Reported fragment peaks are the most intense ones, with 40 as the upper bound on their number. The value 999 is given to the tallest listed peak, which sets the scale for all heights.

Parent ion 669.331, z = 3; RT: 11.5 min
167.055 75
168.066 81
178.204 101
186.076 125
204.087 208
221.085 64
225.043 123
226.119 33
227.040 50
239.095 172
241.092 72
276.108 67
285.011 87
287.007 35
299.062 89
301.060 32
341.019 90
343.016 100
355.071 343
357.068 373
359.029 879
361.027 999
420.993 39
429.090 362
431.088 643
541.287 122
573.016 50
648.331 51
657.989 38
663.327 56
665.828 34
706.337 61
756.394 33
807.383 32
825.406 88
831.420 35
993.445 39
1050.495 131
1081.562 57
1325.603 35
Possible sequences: {"DKVNQAKSAAADTSGATQDK": "60%"}
Ions assigned: 226.119: b2-H2O | 663.327: parent-H2O(3+) | 706.337: y7 | 807.383: y8 | 993.445: y10

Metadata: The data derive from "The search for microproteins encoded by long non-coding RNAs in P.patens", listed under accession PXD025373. Material from Physcomitrium patens was analysed. Sample conditions: material: gametophore; extract: endogenous peptides. These peptides were analyzed without prior protease digestion. Precursors were fragmented using HCD; instrument: Q Exactive HF.